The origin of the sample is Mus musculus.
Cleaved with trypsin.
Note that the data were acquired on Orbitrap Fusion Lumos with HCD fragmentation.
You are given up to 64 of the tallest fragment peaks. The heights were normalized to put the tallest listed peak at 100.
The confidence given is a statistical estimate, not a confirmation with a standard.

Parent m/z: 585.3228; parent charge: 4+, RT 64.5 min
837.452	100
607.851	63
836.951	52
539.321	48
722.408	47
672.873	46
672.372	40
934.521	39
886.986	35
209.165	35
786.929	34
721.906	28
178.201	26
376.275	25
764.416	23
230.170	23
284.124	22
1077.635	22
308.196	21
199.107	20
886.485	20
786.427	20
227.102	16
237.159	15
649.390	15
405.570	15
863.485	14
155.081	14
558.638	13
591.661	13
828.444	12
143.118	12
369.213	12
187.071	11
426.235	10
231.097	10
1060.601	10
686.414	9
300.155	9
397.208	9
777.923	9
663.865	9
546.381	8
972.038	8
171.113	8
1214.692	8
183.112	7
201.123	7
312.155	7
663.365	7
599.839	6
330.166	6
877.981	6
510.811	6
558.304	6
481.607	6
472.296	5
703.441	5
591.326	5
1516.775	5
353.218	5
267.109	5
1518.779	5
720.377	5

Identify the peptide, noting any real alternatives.
IGPEGLVTEVEHGGFLGNRK[+229.1629] - 99%

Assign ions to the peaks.
376.275,y1
703.441,y4
510.811,y7^2
1077.635,y8
539.321,y8^2
1214.692,y9
607.851,y9^2
405.570,y9^3
672.372,y10^2
721.906,y11^2
481.607,y11^3
786.427,y12^2
836.951,y13^2
558.304,y13^3
886.485,y14^2
591.326,y14^3
171.113,b2
397.208,b4
686.414,y4-NH3
1060.601,y8-NH3
663.365,y10-H2O^2
663.865,y10-NH3^2
828.444,y13-NH3^2
934.521,y15-NH3^2
143.118,a2
369.213,a4
155.081,int. GP
183.112,int. VT-H2O
187.071,int. EG
199.107,int. PE-CO
201.123,int. VT
227.102,int. PE
231.097,int. TE
267.109,int. EH
284.124,int. GPE
300.155,int. EGL
312.155,int. VTE-H2O
330.166,int. VTE
230.170,intact tag
672.873,y10^2 iso1
722.408,y11^2 iso1
786.929,y12^2 iso1
837.452,y13^2 iso1
886.986,y14^2 iso1

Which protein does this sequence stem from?
Pyruvate kinase PKLR (Pklr, P53657), residues 231 to 250.

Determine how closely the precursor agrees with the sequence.
Theory gives m/z 585.3234; the error is then -1.0 ppm.

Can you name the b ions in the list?
b2 and b4.

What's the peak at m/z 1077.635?
The ion y8 accounts for m/z 1077.635: the last 8 residues (GGFLGNRK), charge 1+.